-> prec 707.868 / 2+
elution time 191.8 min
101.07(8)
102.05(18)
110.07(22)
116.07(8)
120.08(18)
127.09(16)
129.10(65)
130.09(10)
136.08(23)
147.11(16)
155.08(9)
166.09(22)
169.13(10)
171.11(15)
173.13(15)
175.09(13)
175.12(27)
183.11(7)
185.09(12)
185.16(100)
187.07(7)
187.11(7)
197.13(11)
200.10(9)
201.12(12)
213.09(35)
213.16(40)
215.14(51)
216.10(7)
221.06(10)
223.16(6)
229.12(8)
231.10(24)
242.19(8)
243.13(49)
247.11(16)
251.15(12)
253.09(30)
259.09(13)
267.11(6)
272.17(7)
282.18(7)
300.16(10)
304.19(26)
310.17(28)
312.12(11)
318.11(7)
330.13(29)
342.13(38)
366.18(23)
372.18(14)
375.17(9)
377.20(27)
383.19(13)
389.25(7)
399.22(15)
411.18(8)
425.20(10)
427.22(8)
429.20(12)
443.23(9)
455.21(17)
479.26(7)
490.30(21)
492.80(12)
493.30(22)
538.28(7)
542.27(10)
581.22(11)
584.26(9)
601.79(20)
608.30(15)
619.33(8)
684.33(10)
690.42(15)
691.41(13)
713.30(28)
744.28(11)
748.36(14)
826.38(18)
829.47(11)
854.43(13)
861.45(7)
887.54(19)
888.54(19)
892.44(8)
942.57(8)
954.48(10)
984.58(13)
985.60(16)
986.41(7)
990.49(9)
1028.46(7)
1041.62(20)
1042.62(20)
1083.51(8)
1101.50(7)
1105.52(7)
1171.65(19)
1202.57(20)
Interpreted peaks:
* 377.20 = y3 +KET
* 619.33 = y5 +EI
* 748.36 = y6 +E
* 861.45 = y7 +I
* 990.49 = y8 +E
* 1105.52 = y9 +D
* 1202.57 = y10 +P
* 601.79 = y10^2+
* 213.16 = b2 +IV
* 102.05 = y1-H2O
* 231.10 = y2-H2O
* 366.18 = y6-NH3^2+
* 185.16 = a2
Best match: IVPDEIEEIKET (99%)
Calculated monoisotopic mass: 1413.7239 Da | Bond coverage: 7 of 11 | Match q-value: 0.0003 | Cleavage: one end was not made by the enzyme | Order taken from the database: I1-V2, E8-I9, K10-T12

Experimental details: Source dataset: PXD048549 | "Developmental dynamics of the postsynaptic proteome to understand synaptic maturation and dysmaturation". The study's record names Callithrix jacchus and Mus musculus. The sample: health: normal; time: adult; extract: postsynaptic density fraction. The protein sample was treated with trypsin for digestion. The measurements used Q Exactive HF-X as the mass spectrometer and HCD for fragmentation.